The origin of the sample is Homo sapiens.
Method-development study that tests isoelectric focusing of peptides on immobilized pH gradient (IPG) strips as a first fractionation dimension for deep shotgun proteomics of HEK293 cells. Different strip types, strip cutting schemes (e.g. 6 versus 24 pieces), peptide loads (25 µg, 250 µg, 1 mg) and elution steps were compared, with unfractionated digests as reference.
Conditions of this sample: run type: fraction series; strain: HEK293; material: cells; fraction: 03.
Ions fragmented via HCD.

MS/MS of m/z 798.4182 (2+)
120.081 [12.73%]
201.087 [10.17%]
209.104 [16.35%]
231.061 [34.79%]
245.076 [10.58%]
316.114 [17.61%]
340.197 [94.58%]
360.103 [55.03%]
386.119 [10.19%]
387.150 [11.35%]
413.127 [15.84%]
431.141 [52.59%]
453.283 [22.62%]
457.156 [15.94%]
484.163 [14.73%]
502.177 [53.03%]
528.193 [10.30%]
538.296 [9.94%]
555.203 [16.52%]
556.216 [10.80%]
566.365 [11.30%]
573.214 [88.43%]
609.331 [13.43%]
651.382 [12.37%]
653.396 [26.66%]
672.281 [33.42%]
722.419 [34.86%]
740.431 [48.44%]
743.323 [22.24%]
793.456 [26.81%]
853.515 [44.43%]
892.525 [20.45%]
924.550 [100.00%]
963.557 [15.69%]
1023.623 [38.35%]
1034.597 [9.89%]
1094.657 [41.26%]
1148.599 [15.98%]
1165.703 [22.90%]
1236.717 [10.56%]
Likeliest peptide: DDEAAAVALSSLIHAL 99%
Formula: C69H114N18O25
Share of listed intensity explained: 84%
Protein: X-ray repair cross-complementing protein 5 (XRCC5, P13010)
Neutral mass: 1594.822 Da
Order not fixed by the main ion series: H14-L16
Matched peaks:
internal EA 201.087
internal HA 209.104
b2+ 231.061
internal DE 245.076
internal DEA 316.114
y3+ 340.197
b3+ 360.103
internal DEAA 387.150
b4-H2O+ 413.127
b4+ 431.141
y4+ 453.283
b5-H2O+ 484.163
b5+ 502.177
b6-H2O+ 555.203
y5+ 566.365
b6+ 573.214
y6+ 653.396
b7+ 672.281
y7-H2O+ 722.419
y7+ 740.431
b8+ 743.323
y8+ 853.515
y9+ 924.550
y10+ 1023.623
y11+ 1094.657
y12+ 1165.703
y13+ 1236.717